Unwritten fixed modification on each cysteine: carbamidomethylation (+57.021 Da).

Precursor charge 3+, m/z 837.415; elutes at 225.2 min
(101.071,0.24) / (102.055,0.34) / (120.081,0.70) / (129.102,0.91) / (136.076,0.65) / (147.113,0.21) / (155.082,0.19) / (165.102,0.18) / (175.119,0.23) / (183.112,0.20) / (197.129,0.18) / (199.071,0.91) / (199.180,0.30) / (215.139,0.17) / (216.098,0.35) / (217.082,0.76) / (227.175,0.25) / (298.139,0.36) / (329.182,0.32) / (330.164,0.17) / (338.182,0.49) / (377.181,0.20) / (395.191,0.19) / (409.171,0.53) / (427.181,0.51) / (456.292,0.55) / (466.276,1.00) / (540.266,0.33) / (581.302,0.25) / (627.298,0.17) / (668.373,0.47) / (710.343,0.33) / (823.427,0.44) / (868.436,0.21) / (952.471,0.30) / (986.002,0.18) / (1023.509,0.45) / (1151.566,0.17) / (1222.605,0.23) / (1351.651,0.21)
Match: (-17.03)-QVSELSQLYKEAQAELEDYRK (99%)
Monoisotopic mass: 2509.2336 Da
Bonds covered: 15 of 20
Protein match: Ankycorbin (RAI14, Q9P0K7)
Observed mass: 2509.223 Da
Identified fragments: imm Q at 101.071, imm E at 102.055, y1-H2O at 129.102, imm Y at 136.076, y1 at 147.113, a2 at 183.112, int(SE-H2O) at 199.071, int(SQ) at 216.098, int(SE) at 217.082, b3 at 298.139, int(LSQ) at 329.182, int(SEL) at 330.164, b4-H2O at 409.171, b4 at 427.181, y3 at 466.276, b5 at 540.266, y4 at 581.302, b6 at 627.298, y5 at 710.343, y6 at 823.427, b8 at 868.436, y7 at 952.471, y16^2+ at 986.002, y8 at 1023.509, y9 at 1151.566, y10 at 1222.605, y11 at 1351.651

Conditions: Sample: Homo sapiens. Sample details: material: primary fibroblasts; treatment: untreated control; extract: nuclear protein fraction; method: LC-MS/MS Q Exactive, data-dependent, label-free. The sample was digested using trypsin. The technique used to fragment the peptides was HCD.